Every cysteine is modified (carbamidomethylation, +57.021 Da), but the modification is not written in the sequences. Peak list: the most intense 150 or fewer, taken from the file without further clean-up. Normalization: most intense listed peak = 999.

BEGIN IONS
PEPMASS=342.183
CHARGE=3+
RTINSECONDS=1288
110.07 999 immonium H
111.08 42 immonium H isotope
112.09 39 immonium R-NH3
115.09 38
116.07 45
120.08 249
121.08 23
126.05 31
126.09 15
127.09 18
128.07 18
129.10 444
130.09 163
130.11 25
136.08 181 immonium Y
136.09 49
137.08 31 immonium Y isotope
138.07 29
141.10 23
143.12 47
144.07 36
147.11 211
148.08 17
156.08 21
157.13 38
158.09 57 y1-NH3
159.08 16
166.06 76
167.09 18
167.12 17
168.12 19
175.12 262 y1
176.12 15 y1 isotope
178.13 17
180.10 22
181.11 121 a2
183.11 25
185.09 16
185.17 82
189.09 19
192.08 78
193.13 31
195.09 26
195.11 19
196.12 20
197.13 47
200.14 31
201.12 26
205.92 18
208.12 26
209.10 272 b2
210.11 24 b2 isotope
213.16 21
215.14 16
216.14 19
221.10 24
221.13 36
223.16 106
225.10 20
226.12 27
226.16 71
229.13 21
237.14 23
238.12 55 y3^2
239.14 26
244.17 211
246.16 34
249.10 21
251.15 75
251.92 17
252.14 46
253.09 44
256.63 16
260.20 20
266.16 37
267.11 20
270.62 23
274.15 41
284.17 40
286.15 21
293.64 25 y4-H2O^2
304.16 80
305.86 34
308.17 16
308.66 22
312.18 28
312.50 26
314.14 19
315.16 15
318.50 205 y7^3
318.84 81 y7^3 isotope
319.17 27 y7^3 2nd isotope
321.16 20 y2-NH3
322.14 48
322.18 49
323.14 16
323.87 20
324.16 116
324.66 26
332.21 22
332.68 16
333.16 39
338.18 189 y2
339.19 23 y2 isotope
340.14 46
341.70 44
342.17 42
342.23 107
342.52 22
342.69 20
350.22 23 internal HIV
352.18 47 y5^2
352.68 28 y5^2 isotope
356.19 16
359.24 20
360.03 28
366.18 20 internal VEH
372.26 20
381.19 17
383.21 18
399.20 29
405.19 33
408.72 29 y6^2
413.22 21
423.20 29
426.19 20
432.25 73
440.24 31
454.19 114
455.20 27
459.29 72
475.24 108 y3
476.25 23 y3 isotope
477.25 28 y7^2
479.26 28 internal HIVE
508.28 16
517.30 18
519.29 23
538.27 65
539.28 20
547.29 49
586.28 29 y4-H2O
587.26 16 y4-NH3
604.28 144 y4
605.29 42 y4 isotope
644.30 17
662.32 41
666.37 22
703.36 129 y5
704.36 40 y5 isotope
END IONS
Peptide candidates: {"AHIVEHYR": "very strong, 99%"}
Formula: C46H69N15O12; Intensity explained: 41%; Bonds covered: 7 of 7; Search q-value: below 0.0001; Source protein: CHHC U11-48K-type domain-containing protein (A0A8R1WGS4); Location: 21-28

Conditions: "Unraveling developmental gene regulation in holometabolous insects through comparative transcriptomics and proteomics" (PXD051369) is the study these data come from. Taxonomy: Bombyx mori. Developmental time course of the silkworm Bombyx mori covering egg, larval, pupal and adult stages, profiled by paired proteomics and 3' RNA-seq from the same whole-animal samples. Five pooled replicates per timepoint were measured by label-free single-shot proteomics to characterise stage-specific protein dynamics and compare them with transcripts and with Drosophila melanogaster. Sample details: material: whole animal; time: pupa, day 3 post-pupation; stage: pupa. Proteins were subjected to digestion with trypsin. Setup: Orbitrap Exploris 480, HCD.